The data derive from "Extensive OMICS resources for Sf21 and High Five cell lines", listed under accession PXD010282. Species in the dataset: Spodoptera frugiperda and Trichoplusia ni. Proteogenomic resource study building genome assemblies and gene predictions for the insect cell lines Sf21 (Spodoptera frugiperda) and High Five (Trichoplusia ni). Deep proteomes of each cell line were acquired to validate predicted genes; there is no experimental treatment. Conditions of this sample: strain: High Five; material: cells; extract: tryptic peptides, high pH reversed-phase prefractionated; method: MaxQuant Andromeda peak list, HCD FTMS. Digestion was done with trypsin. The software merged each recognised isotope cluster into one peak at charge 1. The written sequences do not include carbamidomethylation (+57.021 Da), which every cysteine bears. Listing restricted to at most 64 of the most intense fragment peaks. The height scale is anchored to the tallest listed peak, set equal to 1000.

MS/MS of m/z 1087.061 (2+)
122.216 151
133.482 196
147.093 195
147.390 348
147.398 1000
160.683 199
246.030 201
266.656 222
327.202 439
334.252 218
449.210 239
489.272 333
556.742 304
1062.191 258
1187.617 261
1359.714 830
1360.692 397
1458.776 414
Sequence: VLNMEQVTALQEVQTVQDK
Confidence: 90%
Matched intensity: 37% | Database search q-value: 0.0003 | From protein: Pentatricopeptide repeat-containing protein 1, mitochondrial (LOC113496834, A0A7E5VUR5) | Residues: 396-414 | Neutral mass: 2172.107 Da
Assignments:
327.202 → b3
489.272 → y4
1187.617 → y10
1359.714 → y12
1458.776 → y13